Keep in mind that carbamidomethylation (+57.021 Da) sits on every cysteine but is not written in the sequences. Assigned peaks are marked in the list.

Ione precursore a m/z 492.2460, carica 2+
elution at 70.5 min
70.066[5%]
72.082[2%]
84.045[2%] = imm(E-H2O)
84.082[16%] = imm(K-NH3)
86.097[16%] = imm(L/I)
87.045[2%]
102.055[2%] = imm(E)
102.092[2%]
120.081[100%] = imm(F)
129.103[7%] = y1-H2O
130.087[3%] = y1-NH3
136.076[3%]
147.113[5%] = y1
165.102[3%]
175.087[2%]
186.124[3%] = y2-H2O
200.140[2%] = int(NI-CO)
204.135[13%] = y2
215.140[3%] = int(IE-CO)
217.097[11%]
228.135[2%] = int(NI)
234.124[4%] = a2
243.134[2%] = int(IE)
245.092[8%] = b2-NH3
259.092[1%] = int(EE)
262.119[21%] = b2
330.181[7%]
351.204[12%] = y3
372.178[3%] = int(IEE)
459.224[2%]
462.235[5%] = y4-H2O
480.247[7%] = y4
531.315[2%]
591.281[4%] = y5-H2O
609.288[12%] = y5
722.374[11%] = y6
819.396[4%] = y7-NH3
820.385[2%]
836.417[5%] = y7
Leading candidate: FNIEEFGK
P(correct): 99%
Share of listed intensity explained: 86%
Backbone bonds with an ion: 7 of 7
Protein match: Methylcytosine dioxygenase TET1 (TET1, Q8NFU7)
Taxon: Homo sapiens
Measured neutral mass: 982.477 Da
Residues whose order the peaks leave open: none

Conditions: Material from Homo sapiens was analysed. Protein cleavage by trypsin. Fragmentation type: HCD.